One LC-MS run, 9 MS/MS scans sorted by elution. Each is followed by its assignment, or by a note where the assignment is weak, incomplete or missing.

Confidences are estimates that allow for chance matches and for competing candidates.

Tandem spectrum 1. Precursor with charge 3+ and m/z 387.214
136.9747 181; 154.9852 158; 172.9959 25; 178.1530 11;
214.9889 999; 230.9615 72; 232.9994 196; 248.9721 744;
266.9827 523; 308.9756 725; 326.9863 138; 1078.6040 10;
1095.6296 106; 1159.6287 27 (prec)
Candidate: RM[+15.9949]PPPPRHR [60%]

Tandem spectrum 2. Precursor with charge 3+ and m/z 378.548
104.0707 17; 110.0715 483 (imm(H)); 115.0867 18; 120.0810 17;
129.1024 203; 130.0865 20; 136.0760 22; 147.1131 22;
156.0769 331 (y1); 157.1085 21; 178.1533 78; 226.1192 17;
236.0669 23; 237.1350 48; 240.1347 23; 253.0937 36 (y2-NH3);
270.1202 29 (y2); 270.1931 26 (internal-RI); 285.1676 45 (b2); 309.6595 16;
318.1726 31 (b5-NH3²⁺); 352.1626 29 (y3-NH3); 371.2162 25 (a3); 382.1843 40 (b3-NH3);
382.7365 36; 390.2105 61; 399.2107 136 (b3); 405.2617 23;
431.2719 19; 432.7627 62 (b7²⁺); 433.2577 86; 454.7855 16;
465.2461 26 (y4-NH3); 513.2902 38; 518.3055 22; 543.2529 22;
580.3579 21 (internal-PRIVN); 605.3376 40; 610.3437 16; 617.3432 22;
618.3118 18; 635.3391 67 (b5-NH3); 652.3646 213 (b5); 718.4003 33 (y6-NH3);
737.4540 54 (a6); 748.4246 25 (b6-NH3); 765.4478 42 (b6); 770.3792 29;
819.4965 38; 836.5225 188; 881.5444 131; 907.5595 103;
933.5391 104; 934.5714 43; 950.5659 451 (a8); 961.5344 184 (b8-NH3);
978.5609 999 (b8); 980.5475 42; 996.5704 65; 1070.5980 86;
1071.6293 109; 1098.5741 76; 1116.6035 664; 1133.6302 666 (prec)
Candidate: RQNPRIVNH [99%]
Chemical formula: C47H80N20O13

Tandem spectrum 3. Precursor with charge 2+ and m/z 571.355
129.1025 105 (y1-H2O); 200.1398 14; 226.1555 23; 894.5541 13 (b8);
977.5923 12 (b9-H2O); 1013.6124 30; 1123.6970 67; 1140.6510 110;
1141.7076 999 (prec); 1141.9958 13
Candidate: VVRVPKNTTK [60%]

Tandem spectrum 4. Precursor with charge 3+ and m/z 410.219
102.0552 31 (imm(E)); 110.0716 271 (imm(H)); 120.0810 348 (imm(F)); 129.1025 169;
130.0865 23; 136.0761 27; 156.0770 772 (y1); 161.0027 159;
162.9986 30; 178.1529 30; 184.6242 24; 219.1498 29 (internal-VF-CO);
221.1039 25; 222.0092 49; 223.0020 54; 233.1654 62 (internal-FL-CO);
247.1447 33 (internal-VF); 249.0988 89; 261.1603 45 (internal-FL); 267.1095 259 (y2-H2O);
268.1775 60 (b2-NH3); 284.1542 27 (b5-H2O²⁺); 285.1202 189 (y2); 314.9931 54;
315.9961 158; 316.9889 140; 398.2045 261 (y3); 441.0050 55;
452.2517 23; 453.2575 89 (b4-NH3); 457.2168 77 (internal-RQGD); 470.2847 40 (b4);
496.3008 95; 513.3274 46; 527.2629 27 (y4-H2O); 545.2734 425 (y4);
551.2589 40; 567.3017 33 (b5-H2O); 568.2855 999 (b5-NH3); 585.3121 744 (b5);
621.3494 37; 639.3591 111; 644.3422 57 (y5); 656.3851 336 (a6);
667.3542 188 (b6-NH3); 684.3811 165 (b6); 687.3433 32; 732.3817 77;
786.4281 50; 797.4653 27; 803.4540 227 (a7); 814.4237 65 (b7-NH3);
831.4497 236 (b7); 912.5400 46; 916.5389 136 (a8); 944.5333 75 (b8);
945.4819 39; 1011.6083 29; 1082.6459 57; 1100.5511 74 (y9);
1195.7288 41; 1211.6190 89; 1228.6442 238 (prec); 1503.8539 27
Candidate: KRQGDVFLEH [99%]
Chemical formula: C54H85N17O16

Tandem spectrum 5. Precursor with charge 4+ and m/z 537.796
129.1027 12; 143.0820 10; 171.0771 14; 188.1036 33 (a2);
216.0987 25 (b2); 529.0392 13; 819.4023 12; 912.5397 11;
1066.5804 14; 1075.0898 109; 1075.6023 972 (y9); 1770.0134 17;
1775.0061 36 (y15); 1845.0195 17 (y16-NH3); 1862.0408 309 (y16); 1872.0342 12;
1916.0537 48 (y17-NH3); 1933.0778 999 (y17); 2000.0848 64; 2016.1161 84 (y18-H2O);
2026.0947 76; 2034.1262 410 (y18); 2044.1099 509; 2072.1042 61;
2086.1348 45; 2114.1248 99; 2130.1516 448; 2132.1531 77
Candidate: NTASNKTRLSRTPGNRIVY [90%]
Chemical formula: C90H154N32O29

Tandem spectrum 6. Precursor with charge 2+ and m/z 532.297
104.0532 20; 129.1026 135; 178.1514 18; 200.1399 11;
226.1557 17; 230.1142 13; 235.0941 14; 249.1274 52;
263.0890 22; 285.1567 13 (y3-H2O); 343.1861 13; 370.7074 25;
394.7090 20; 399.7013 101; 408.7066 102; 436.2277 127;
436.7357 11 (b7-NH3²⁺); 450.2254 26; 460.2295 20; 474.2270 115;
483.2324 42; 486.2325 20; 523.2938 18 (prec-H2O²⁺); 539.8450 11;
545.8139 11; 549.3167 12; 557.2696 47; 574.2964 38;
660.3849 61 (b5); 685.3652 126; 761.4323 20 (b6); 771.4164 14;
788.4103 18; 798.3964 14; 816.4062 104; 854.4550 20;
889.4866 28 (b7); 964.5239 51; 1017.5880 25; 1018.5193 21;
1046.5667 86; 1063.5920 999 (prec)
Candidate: REVFKTQGV [90%]
Chemical formula: C47H78N14O14
Another precursor seems to contribute: REAEAKMMV [z=2] - 249.1274 y2, 486.2325 b4, 557.2696 b5, 685.3652 b6, 816.4062 b7

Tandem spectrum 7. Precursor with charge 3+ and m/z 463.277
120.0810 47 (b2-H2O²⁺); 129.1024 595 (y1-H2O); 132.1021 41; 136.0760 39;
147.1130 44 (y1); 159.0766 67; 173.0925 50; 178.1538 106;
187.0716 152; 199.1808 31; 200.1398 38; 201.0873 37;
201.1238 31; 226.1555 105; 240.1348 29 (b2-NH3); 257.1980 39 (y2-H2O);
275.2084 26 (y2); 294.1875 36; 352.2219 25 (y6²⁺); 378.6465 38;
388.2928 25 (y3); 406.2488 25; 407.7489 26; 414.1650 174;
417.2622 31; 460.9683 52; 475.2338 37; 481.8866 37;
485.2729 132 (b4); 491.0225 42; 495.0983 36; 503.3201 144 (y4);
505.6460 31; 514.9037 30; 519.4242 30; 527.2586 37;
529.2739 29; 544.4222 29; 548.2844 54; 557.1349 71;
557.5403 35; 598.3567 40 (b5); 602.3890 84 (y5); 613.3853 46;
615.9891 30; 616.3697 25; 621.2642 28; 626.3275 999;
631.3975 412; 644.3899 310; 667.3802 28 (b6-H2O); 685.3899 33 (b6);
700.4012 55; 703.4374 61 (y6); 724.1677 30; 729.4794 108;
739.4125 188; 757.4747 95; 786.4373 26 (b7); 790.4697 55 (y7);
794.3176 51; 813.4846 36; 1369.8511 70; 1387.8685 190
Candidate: KQIDLSTVDLKK [90%]
Chemical formula: C61H110N16O20

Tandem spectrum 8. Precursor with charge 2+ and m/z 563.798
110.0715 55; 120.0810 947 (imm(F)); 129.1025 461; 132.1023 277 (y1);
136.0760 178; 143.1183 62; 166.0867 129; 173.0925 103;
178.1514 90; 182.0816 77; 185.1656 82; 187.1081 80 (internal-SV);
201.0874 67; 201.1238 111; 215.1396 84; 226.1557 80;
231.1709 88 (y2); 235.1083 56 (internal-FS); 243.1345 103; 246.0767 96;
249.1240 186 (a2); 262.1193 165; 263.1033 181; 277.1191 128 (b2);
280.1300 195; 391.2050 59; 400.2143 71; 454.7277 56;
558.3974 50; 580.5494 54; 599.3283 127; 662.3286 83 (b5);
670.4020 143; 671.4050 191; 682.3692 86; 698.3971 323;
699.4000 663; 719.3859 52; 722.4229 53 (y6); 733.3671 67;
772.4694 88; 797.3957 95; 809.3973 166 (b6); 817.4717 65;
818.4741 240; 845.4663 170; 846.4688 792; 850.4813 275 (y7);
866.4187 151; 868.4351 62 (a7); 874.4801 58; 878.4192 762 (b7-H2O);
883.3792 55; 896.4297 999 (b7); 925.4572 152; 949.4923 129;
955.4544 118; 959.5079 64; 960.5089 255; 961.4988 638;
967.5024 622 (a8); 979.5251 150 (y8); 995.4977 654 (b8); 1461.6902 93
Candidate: FEQRTFSVI [99%]
Chemical formula: C52H79N13O15
Another precursor seems to contribute: LRNQSVFNF [z=2] - 166.0867 y1, 280.1300 y2, 599.3283 b5, 698.3971 b6, 845.4663 b7, 959.5079 b8

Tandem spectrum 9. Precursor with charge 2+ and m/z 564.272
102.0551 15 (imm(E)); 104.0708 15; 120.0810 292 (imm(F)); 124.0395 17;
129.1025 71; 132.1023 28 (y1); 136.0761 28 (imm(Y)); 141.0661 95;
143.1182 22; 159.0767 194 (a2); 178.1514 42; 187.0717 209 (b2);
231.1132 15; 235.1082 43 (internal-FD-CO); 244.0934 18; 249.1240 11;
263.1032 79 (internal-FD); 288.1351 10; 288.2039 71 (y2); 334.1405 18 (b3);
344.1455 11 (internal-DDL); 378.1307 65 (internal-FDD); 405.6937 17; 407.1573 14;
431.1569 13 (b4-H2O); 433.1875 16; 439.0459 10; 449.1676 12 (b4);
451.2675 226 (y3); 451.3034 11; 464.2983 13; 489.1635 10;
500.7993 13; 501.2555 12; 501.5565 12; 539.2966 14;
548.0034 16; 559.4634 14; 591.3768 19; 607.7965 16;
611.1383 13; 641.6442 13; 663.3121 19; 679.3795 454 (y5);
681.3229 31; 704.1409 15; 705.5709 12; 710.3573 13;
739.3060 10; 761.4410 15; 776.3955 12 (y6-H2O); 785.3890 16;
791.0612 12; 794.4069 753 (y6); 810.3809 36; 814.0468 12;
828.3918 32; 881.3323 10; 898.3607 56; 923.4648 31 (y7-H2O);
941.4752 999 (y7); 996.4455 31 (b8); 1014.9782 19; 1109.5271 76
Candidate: GEFDDLYRI [99%]
Chemical formula: C51H74N12O17

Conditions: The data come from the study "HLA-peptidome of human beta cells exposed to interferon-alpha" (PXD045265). The sample analysed here came from Homo sapiens. Immunopeptidomics of the human ECN90 beta-cell line, resting or exposed to interferon-alpha, to see how the cytokine changes the HLA class I peptide repertoire. Only interferon-alpha-treated runs are present in this subset, with biological replicates split into odd and even HPLC fractions. The peptides went into the measurement without being digested by a protease. Instrument for these spectra: Q Exactive HF.